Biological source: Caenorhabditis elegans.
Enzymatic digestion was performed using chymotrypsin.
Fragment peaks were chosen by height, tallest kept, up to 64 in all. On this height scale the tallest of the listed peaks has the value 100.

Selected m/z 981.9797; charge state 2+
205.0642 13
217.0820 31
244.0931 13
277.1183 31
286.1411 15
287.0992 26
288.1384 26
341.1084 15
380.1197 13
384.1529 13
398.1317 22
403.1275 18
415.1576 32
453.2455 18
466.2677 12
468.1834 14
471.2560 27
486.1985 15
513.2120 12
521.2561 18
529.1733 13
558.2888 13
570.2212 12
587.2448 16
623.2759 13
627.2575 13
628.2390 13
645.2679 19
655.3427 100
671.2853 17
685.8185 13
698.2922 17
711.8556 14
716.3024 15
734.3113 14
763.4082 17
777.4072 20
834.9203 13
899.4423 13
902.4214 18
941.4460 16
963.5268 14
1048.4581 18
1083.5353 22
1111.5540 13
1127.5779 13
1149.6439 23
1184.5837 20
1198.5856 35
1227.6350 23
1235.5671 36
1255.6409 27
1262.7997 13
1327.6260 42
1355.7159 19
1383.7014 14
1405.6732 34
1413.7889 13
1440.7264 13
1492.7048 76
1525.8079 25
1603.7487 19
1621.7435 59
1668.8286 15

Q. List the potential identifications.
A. GGVKESGIGREGGAQGIDEF - confident

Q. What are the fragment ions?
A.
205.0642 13 unknown
217.0820 31 unknown
244.0931 13 int EGG
277.1183 31 y2-H2O
286.1411 15 int GID
287.0992 26 unknown
288.1384 26 unknown
341.1084 15 unknown
380.1197 13 unknown
384.1529 13 unknown
398.1317 22 unknown
403.1275 18 unknown
415.1576 32 unknown
453.2455 18 b5-H2O
466.2677 12 unknown
468.1834 14 unknown
471.2560 27 b5
486.1985 15 unknown
513.2120 12 unknown
521.2561 18 unknown
529.1733 13 unknown
558.2888 13 b6
570.2212 12 unknown
587.2448 16 unknown
623.2759 13 unknown
627.2575 13 unknown
628.2390 13 unknown
645.2679 19 unknown
655.3427 100 unknown
671.2853 17 unknown
685.8185 13 unknown
698.2922 17 unknown
711.8556 14 b16-H2O^2
716.3024 15 unknown
734.3113 14 unknown
763.4082 17 unknown
777.4072 20 b17^2
834.9203 13 b18^2
899.4423 13 b19^2
902.4214 18 unknown
941.4460 16 unknown
963.5268 14 unknown
1048.4581 18 unknown
1083.5353 22 unknown
1111.5540 13 unknown
1127.5779 13 b12
1149.6439 23 unknown
1184.5837 20 unknown
1198.5856 35 unknown
1227.6350 23 unknown
1235.5671 36 y12
1255.6409 27 b14
1262.7997 13 unknown
1327.6260 42 unknown
1355.7159 19 unknown
1383.7014 14 b15
1405.6732 34 y14
1413.7889 13 unknown
1440.7264 13 b16
1492.7048 76 y15
1525.8079 25 unknown
1603.7487 19 y16-H2O
1621.7435 59 y16
1668.8286 15 b18

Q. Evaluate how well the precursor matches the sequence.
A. The error is +0.3 ppm, given a calculated m/z of 981.9794.

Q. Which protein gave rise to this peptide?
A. Succinate-semialdehyde dehydrogenase, mitochondrial (alh-7, O02266), residues 464 to 483.